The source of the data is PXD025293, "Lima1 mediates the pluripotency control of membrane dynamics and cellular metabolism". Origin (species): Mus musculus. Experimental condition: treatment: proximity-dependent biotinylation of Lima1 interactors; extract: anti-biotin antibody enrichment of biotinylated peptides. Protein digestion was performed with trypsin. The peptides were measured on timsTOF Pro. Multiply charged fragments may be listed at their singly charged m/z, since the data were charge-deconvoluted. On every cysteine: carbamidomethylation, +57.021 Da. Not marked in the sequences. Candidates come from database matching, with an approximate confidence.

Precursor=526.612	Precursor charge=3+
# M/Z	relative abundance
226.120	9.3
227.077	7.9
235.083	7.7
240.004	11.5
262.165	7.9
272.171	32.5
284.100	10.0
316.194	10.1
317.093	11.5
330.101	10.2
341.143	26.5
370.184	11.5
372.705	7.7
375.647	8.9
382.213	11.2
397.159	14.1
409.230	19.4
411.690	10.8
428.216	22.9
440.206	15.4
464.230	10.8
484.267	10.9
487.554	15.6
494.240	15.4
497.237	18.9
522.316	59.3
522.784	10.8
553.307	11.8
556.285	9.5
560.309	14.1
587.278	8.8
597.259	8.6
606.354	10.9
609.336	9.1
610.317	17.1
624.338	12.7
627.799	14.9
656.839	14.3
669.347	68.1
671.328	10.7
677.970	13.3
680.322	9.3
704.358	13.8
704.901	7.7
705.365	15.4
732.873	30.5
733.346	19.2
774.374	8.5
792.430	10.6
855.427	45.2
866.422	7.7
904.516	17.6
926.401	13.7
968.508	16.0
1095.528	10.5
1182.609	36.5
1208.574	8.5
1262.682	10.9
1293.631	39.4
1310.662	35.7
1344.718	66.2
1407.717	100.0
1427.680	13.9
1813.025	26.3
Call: LGPQDVLWM[Oxidation]LHPR (0.99)
Modified residues: oxidation on M9
Chemical formula: C72H112N20O18S
Theoretical neutral mass: 1576.8184 Da
Intensity explained: 49%
Bonds covered: 10 of 12
Precursor neutral mass: 1576.814 Da
Order not fixed by the main ion series: D5-V6, P12-R13
Ion assignments: 226.12 int. PQ | 272.17 y2 | 341.14 int. PQD | 409.23 y3 | 428.22 y6^2 | 522.32 y4 | 610.32 b6 | 669.35 y5 | 704.36 y11^2 | 732.87 y12^2 | 855.43 y6 | 904.52 y7-CH4SO | 968.51 y7 | 1182.61 y9 | 1293.63 y10-NH3 | 1310.66 y10 | 1407.72 y11